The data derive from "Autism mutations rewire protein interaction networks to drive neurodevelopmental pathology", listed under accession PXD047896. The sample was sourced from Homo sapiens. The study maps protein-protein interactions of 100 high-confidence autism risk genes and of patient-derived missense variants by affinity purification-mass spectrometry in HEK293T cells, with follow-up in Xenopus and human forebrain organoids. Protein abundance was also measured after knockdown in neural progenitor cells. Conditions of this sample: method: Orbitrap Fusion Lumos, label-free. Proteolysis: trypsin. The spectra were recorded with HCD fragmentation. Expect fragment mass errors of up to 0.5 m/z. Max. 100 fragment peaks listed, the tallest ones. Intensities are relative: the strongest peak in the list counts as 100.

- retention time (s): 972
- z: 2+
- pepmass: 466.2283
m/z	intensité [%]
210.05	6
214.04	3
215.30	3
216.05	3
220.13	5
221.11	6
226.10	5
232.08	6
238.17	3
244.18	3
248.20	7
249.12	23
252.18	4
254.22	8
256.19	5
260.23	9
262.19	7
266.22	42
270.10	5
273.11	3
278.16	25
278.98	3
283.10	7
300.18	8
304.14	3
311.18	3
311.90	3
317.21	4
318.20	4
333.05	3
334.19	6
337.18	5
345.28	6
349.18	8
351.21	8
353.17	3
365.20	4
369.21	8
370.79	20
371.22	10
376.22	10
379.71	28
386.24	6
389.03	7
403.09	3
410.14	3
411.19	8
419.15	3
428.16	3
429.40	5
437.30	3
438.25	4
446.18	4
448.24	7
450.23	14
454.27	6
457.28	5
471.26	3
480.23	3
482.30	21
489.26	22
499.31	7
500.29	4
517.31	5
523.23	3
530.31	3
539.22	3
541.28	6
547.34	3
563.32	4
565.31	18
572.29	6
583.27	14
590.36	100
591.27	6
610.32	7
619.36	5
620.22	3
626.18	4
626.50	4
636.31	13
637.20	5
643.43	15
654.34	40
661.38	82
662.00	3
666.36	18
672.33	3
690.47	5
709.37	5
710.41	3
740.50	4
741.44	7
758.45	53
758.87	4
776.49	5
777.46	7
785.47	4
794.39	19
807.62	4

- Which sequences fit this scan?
  HQCITAMK
Confidence: 99%

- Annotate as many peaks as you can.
  238.17 a2; 248.20 b2-H2O; 249.12 b2-NH3; 260.23 y2-H2O; 266.22 b2; 278.16 y2; 349.18 y3; 351.21 b3-H2O; 369.21 b3; 450.23 y4; 482.30 b4; 563.32 y5; 565.31 b5-H2O; 583.27 b5; 636.31 b6-H2O; 637.20 b6-H2O 13C; 654.34 b6; 666.36 y6; 794.39 y7